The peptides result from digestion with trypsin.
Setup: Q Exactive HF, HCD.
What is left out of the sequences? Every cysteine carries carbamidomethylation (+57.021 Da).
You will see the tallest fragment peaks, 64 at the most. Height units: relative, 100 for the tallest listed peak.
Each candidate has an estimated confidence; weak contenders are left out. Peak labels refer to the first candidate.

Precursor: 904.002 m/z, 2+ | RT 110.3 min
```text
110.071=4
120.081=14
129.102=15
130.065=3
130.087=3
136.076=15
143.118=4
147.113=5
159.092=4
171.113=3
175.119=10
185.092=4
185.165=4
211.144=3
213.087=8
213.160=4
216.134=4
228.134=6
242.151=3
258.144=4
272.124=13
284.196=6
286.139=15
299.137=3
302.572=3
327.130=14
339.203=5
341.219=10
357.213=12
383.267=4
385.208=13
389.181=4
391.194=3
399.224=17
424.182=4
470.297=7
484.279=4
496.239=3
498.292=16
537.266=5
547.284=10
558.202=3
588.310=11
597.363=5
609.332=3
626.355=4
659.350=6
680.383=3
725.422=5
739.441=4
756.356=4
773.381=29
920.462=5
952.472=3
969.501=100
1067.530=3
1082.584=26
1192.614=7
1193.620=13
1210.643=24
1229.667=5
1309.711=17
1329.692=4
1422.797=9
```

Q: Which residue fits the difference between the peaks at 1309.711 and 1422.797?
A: The gap equals 113.086 and corresponds to leucine or isoleucine (L/I), which has a residue mass of 113.084.

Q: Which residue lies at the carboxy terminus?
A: R = arginine.

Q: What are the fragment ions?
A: 175.119 y1, 391.194 y3, 547.284 y5, 773.381 y7, 969.501 y9, 1082.584 y10, 1210.643 y11, 1309.711 y12, 1422.797 y13, 272.124 b3, 385.208 b4, 498.292 b5, 597.363 b6, 725.422 b7, 756.356 y7-NH3, 952.472 y9-NH3, 1193.620 y11-NH3, 357.213 a4, 470.297 a5, 143.118 int(GI-CO), 171.113 int(GI), 185.165 int(LV-CO), 211.144 int(LP), 213.160 int(LV), 228.134 int(VQ), 242.151 int(QL), 284.196 int(GIL), 286.139 int(DGI), 339.203 int(QLP), 341.219 int(LVQ), 383.267 int(GILV), 399.224 int(DGIL)

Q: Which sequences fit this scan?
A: VDGILVQLPVPEGVSER (0.99)

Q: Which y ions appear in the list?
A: y1, y3, y5, y7, y9, y10, y11, y12 and y13.